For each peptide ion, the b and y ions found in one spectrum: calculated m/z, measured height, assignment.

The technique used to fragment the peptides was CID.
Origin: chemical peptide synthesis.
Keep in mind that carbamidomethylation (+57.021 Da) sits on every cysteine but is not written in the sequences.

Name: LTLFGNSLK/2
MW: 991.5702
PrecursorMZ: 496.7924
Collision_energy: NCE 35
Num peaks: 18
147.113 4 y1
215.139 247 b2
260.197 7 y2
328.223 27 b3
333.184 2 y6++
347.229 16 y3
389.727 244 y7++
440.250 36 y8++
461.272 24 y4
475.292 104 b4
518.293 408 y5
532.313 7 b5
646.356 6 b6
665.362 633 y6
733.388 4 b7
778.446 999 y7
846.472 14 b8
879.493 92 y8

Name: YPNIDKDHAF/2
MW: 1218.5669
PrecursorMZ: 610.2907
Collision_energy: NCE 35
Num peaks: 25
237.123 43 y2
261.123 62 b2
309.156 2 y5++
366.190 5 b6++
366.669 5 y6++
374.182 43 y3
375.166 79 b3
423.211 20 y7++
423.703 20 b7++
480.233 159 y8++
488.250 80 b4
489.209 51 y4
492.233 169 b8++
527.751 999 b9++
528.759 515 y9++
603.277 57 b5
617.304 44 y5
731.372 22 b6
732.331 182 y6
845.415 83 y7
846.399 49 b7
959.458 130 y8
983.458 73 b8
1054.495 16 b9
1056.511 11 y9

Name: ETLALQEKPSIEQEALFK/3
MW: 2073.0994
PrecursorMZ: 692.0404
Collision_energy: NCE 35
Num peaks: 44
204.136 1 y3++
231.098 8 b2
239.655 1 y4++
294.181 38 y2
304.176 1 y5++
344.182 12 b3
368.205 16 y6++
407.265 32 y3
415.219 24 b4
432.727 14 y7++
457.253 7 b8++
478.302 36 y4
489.269 23 y8++
505.779 4 b9++
528.303 40 b5
581.311 203 y10++
605.838 10 b11++
607.345 50 y5
645.359 234 y11++
656.361 43 b6
670.359 53 b12++
709.880 391 y12++
734.388 5 b13++
735.404 106 y6
773.909 999 y13++
785.404 31 b7
798.909 11 b14++
830.451 792 y14++
834.428 24 b15++
864.446 119 y7
865.970 217 y15++
890.970 29 b16++
913.499 40 b8
922.512 203 y16++
964.504 30 b17++
977.530 22 y8
1010.552 2 b9
1064.562 24 y9
1097.584 4 b10
1161.615 60 y10
1210.668 6 b11
1289.710 1 y11
1339.710 2 b12
1418.753 1 y12

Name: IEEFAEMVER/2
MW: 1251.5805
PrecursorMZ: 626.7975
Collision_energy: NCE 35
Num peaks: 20
243.134 423 b2
304.162 185 y2
332.160 16 y5++
372.177 263 b3
403.230 205 y3
441.213 7 y7++
505.734 124 y8++
519.245 180 b4
534.270 290 y4
570.255 60 y9++
590.282 222 b5
663.313 447 y5
719.325 202 b6
734.350 565 y6
850.365 118 b7
881.419 622 y7
949.434 158 b8
1010.461 999 y8
1078.476 105 b9
1139.504 85 y9

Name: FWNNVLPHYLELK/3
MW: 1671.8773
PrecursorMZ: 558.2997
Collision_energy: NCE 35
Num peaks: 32
195.123 1 y3++
260.197 77 y2
333.197 3 y5++
334.155 165 b2
389.239 4 y3
401.727 46 y6++
448.198 16 b3
450.253 153 y7++
502.324 14 y4
504.756 12 b8++
506.795 120 y8++
562.241 3 b4
586.288 4 b9++
613.351 80 y10++
642.830 9 b10++
661.309 115 b5
665.387 26 y5
670.372 999 y11++
707.351 124 b11++
763.412 196 y12++
763.893 196 b12++
774.393 26 b6
802.446 12 y6
871.446 3 b7
899.499 139 y7
1008.505 1 b8
1012.583 37 y8
1111.651 8 y9
1171.568 1 b9
1225.694 2 y10
1284.652 1 b10
1413.695 1 b11

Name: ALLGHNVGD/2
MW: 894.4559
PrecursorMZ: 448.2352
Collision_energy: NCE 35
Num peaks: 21
134.045 84 y1
185.128 358 b2
191.066 270 y2
271.122 6 y5++
290.135 22 y3
298.213 105 b3
303.672 3 b6++
353.206 22 b7++
355.234 15 b4
356.175 625 y7++
381.716 218 b8++
404.178 78 y4
412.717 68 y8++
492.293 30 b5
541.237 23 y5
598.258 402 y6
606.336 126 b6
705.404 616 b7
711.342 999 y7
762.426 329 b8
824.426 7 y8

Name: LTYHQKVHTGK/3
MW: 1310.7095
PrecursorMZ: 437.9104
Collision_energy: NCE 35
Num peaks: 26
147.113 14 y1
153.095 6 y3++
204.134 13 y2
215.139 118 b2
258.134 4 b4++
271.158 25 y5++
305.182 47 y3
322.164 11 b5++
378.202 27 b3
386.211 32 b6++
399.235 93 y7++
442.241 26 y4
467.764 192 y8++
504.275 67 b8++
515.261 65 b4
541.309 137 y5
549.296 999 y9++
554.799 19 b9++
583.309 85 b10++
599.820 450 y10++
643.320 9 b5
669.404 24 y6
771.415 12 b6
797.463 27 y7
870.483 3 b7
934.522 5 y8

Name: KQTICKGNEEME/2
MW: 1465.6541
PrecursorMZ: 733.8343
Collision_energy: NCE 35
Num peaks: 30
257.161 80 b2
279.101 50 y2
358.208 38 b3
380.213 7 b6++
408.144 30 y3
418.676 10 y7++
465.745 19 b8++
471.293 214 b4
498.692 26 y8++
530.266 116 b9++
537.186 26 y4
555.234 3 y9++
594.788 121 b10++
605.758 50 y10++
631.323 209 b5
651.229 475 y5
660.308 999 b11++
669.787 342 y11++
708.250 92 y6
759.418 359 b6
816.440 45 b7
836.345 142 y7
930.483 119 b8
996.376 308 y8
1059.525 177 b9
1109.460 166 y9
1188.568 159 b10
1210.508 399 y10
1319.608 13 b11
1338.566 135 y11